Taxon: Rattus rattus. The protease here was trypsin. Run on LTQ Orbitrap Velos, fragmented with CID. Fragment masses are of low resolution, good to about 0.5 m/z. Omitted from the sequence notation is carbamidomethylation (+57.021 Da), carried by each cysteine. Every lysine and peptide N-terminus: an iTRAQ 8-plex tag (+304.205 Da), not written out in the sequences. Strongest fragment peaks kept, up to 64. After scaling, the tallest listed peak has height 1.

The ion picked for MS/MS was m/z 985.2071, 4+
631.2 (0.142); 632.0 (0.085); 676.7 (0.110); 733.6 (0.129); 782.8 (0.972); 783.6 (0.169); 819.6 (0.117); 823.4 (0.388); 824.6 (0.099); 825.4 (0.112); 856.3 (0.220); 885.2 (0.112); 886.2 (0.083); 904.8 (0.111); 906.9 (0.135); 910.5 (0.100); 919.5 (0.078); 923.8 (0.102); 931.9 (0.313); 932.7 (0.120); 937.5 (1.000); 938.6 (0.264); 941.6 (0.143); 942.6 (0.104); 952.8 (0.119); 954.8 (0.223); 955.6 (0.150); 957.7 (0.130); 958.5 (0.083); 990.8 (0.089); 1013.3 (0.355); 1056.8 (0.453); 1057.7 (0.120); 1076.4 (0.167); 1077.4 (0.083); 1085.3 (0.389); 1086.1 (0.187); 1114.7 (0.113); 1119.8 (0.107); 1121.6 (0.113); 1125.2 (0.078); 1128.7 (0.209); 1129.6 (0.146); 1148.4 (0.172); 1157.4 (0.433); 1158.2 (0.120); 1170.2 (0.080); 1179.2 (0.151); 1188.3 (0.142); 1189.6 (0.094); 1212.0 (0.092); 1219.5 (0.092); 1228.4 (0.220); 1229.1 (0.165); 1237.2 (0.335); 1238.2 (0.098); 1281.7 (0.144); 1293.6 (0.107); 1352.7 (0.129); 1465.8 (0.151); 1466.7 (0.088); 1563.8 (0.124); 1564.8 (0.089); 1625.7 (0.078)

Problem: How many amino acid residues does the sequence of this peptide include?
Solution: 33 residues long.

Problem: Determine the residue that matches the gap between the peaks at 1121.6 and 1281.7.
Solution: The spacing comes out at 160.1. That corresponds to cysteine (C) with carbamidomethylation, residue mass 160.0.

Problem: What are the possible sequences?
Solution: SGCDVNPSCALCGSGSVNTM(+15.99)PPEIHYEAPLLER
Conf.: 99%

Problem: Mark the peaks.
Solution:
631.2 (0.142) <unassigned>; 632.0 (0.085) <unassigned>; 676.7 (0.110) <unassigned>; 733.6 (0.129) <unassigned>; 782.8 (0.972) <y13²⁺>; 783.6 (0.169) <unassigned>; 819.6 (0.117) <unassigned>; 823.4 (0.388) <b5>; 824.6 (0.099) <b5 isotope>; 825.4 (0.112) <y22³⁺>; 856.3 (0.220) <y14²⁺>; 885.2 (0.112) <unassigned>; 886.2 (0.083) <unassigned>; 904.8 (0.111) <unassigned>; 906.9 (0.135) <unassigned>; 910.5 (0.100) <unassigned>; 919.5 (0.078) <b6-H2O>; 923.8 (0.102) <unassigned>; 931.9 (0.313) <unassigned>; 932.7 (0.120) <unassigned>; 937.5 (1.000) <b6>; 938.6 (0.264) <b6 isotope>; 941.6 (0.143) <unassigned>; 942.6 (0.104) <unassigned>; 952.8 (0.119) <unassigned>; 954.8 (0.223) <unassigned>; 955.6 (0.150) <unassigned>; 957.7 (0.130) <b16²⁺>; 958.5 (0.083) <unassigned>; 990.8 (0.089) <y8>; 1013.3 (0.355) <y17²⁺>; 1056.8 (0.453) <y18²⁺>; 1057.7 (0.120) <unassigned>; 1076.4 (0.167) <unassigned>; 1077.4 (0.083) <unassigned>; 1085.3 (0.389) <y19²⁺>; 1086.1 (0.187) <unassigned>; 1114.7 (0.113) <b19²⁺>; 1119.8 (0.107) <unassigned>; 1121.6 (0.113) <b8>; 1125.2 (0.078) <unassigned>; 1128.7 (0.209) <y20²⁺>; 1129.6 (0.146) <unassigned>; 1148.4 (0.172) <unassigned>; 1157.4 (0.433) <y21²⁺>; 1158.2 (0.120) <unassigned>; 1170.2 (0.080) <unassigned>; 1179.2 (0.151) <b20-H2O²⁺>; 1188.3 (0.142) <b20²⁺>; 1189.6 (0.094) <unassigned>; 1212.0 (0.092) <unassigned>; 1219.5 (0.092) <unassigned>; 1228.4 (0.220) <unassigned>; 1229.1 (0.165) <unassigned>; 1237.2 (0.335) <y22²⁺>; 1238.2 (0.098) <unassigned>; 1281.7 (0.144) <b9>; 1293.6 (0.107) <y23²⁺>; 1352.7 (0.129) <b10>; 1465.8 (0.151) <b11>; 1466.7 (0.088) <unassigned>; 1563.8 (0.124) <y13>; 1564.8 (0.089) <y13 isotope>; 1625.7 (0.078) <b12>